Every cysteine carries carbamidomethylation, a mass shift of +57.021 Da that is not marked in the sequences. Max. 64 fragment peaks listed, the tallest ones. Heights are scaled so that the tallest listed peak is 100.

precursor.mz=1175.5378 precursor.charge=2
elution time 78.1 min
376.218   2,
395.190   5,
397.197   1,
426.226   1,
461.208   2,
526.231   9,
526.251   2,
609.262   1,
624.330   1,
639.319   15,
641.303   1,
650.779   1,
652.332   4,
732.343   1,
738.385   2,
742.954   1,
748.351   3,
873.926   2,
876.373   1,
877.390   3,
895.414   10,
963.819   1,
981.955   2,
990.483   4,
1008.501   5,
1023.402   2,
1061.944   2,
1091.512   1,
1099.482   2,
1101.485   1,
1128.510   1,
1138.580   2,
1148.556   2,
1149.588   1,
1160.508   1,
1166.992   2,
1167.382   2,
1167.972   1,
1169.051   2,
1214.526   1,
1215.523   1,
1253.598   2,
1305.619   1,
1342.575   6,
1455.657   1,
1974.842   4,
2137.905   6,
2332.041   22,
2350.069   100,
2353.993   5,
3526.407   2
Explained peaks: y3+ (395.190); y4+ (526.231); y5+ (639.319); y6+ (738.385); y9+ (1099.482); y10+ (1214.526); y11+ (1342.575); y12+ (1455.657); y16+ (1974.842); y17+ (2137.905); b3+ (376.218); b5+ (652.332); b7+ (895.414); b8+ (1008.501); b6-H2O+ (748.351); b7-H2O+ (877.390); b8-H2O+ (990.483); p+ (2350.069); y10+ isotope (1215.523)
Assignment: VLYFENELQDCNSVLMM(+15.99)TK (fairly confident); else VLYFENELQDCNSVLM(+15.99)MTK (doubtful)
The fragments leave the site open.
Calculated monoisotopic mass: 2349.0691 Da; Measured neutral mass: 2349.061 Da

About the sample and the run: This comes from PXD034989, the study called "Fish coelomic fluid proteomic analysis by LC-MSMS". Enzymatic digestion was performed using trypsin. MS used: timsTOF Pro.